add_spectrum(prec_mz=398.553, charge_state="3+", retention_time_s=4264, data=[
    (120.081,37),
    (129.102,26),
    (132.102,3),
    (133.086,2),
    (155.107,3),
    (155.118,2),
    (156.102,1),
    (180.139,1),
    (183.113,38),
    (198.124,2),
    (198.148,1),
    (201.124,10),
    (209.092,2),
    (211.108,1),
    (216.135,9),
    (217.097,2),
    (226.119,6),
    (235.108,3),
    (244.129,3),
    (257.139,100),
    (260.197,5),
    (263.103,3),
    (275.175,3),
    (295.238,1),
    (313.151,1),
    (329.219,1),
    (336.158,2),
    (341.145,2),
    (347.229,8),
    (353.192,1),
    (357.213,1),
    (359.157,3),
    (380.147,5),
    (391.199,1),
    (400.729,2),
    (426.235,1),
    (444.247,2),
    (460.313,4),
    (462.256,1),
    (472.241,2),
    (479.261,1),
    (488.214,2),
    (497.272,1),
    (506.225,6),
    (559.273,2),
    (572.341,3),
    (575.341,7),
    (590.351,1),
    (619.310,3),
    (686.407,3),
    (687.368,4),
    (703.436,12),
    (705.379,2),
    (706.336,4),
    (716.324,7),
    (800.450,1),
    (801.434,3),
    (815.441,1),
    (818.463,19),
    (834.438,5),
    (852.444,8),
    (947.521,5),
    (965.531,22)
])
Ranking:
- EVFDKDLSKL (0.99)
Modified residues: none; Theoretical neutral mass: 1192.6340 Da; Matched intensity: 40%; Precursor neutral mass: 1192.637 Da
Annotation: y1 at 132.10; y2 at 260.20; y3 at 347.23; y4 at 460.31; y5 at 575.34; y6 at 703.44; y7 at 818.46; y8 at 965.53; b5 at 619.31; y3-H2O at 329.22; y6-NH3 at 686.41; y7-H2O at 800.45; y7-NH3 at 801.43; y7-H2O^2+ at 400.73; y8-H2O at 947.52; b2-H2O at 211.11; b6-H2O at 716.32; b6-NH3^2+ at 359.16; a2 at 201.12; KDL internal at 357.21; FDK internal at 391.20; KDLS internal at 444.25; DKDL internal at 472.24; FDKD internal at 506.23; imm(F) at 120.08

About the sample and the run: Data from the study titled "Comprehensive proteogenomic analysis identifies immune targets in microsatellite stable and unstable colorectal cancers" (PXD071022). Organism(s): Homo sapiens. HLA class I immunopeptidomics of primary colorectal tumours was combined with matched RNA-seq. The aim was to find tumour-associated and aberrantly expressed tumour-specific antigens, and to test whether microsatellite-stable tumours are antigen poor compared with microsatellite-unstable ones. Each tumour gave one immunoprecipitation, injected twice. Note that the peptides were measured with no protease digestion. The data come from Orbitrap Ascend.